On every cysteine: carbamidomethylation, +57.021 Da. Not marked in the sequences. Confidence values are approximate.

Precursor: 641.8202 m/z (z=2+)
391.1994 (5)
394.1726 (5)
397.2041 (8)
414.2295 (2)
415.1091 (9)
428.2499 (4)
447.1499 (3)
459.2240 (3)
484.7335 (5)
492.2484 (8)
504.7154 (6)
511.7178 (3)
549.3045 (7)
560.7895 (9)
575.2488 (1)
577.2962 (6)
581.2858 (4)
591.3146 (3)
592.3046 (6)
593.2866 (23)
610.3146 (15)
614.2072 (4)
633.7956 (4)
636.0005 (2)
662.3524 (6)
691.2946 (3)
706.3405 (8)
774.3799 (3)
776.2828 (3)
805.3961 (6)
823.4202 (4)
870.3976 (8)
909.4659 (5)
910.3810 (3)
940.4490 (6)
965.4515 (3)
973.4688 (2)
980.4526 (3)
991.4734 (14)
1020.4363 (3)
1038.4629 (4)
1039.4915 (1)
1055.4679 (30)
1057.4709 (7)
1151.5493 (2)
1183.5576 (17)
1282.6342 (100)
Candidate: VKGEYDVTM[Oxidation]PK
Confidence: very strong, 98%
PTMs: oxidation on M9; Molecular formula: C56H91N13O19S; Share of listed intensity explained: 54%; Bonds covered: 7 of 10; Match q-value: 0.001; Organism: Rattus norvegicus; Neutral mass: 1281.626 Da; Stretches of unproven order: G3-E4, M9-K11
Identified fragments:
  391.20 y3
  397.20 b4-NH3
  414.23 b4
  428.25 y4-CH4SO
  492.25 y4
  549.30 a5
  577.30 b5
  591.31 y5
  706.34 y6
  991.47 y9-CH4SO
  1055.47 y9
  1183.56 y10
  1282.63 parent

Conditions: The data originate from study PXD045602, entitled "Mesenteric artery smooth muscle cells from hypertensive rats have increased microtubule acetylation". Sample species: Rattus norvegicus. The study asks whether microtubule acetylation in mesenteric artery smooth muscle is altered in spontaneously hypertensive rats compared with normotensive rats. Mesenteric arteries were immunoprecipitated with anti-acetylated tubulin antibodies and analysed by mass spectrometry. Functional tests used the HDAC-6 inhibitor tubacin. Experimental condition: material: mesenteric artery; extract: anti-acetylated tubulin immunoprecipitation, trypsin and Glu-C digest. Peptides were produced with trypsin as the protease. Mass spectrometer: timsTOF Pro. Where isotope peaks gave a fragment's charge, it was converted to its singly charged m/z.